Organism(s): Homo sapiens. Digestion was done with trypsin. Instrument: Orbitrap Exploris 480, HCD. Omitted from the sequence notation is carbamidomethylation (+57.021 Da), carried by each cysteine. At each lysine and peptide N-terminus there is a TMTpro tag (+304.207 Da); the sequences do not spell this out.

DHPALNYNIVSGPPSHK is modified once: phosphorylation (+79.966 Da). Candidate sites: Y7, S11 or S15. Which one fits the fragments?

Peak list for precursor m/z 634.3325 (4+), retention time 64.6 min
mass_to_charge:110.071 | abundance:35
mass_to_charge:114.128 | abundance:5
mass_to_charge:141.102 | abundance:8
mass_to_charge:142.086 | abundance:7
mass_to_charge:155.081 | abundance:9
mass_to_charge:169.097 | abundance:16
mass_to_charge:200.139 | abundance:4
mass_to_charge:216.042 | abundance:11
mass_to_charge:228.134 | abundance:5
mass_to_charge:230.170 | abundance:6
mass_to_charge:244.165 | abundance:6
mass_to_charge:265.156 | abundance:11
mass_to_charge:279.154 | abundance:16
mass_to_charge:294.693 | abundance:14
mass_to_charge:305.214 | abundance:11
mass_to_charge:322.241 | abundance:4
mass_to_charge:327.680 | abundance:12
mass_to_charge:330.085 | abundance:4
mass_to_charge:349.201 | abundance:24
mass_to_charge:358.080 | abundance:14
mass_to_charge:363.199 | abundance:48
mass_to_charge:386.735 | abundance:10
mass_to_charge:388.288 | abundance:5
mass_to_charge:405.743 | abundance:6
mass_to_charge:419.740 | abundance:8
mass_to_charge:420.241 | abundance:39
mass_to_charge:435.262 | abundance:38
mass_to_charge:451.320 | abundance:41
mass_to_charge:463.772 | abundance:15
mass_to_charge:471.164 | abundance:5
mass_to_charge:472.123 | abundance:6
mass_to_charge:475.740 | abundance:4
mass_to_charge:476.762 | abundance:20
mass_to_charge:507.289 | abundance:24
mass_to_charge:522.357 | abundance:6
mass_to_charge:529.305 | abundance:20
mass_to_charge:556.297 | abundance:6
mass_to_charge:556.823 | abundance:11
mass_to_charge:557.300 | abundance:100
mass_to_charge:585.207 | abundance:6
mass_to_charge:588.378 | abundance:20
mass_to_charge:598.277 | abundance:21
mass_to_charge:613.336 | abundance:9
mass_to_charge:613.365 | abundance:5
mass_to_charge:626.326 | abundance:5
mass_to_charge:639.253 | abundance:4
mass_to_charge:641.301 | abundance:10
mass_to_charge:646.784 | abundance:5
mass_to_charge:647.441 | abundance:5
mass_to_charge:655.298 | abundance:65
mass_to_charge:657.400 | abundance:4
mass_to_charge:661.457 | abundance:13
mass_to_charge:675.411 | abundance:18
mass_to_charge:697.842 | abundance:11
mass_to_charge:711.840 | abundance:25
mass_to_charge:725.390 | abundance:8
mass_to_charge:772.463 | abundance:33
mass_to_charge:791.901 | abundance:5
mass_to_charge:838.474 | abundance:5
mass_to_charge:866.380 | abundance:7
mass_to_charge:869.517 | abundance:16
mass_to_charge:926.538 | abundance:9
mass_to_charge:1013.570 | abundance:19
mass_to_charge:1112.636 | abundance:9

Y7 bears the modification, and the peptide is DHPALNY(ph)NIVSGPPSHK. Compatible with y7++ at 507.289, b8++ at 655.298 and b9++ at 711.840: Y7. Not compatible: S11. Modification at Y7 explains y5++ at 435.262, b8++ at 655.298 and y4 at 772.463; modification at S15 does not.

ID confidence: 99%
Assignments:
110.071 Imm-H
141.102 int(PA-CO)
155.081 int(GP)
169.097 int(PA)
200.139 int(LN-CO)
216.042 Imm-Y(ph)
228.134 int(LN)
279.154 b2++
294.693 y2++
305.214 whole tag
327.680 b3++
330.085 int(NY(ph)-CO)
358.080 int(NY(ph))
363.199 b4++
386.735 y4++
419.740 b5++
420.241 b1
435.262 y5++
451.320 y1
463.772 y6++
471.164 int(LNY(ph))
472.123 int(NY(ph)N)
476.762 b6++
507.289 y7++
529.305 a2
556.823 y8++
557.300 b2
585.207 int(LNY(ph)N)
588.378 y2
598.277 b7++
613.365 y9++
639.253 int(PALNY(ph))
646.784 b8-NH3++
655.298 b8++
657.400 y3-H2O
675.411 y3
711.840 b9++
725.390 b4
772.463 y4
791.901 y11++
838.474 b5
869.517 y5
926.538 y6
1013.570 y7
1112.636 y8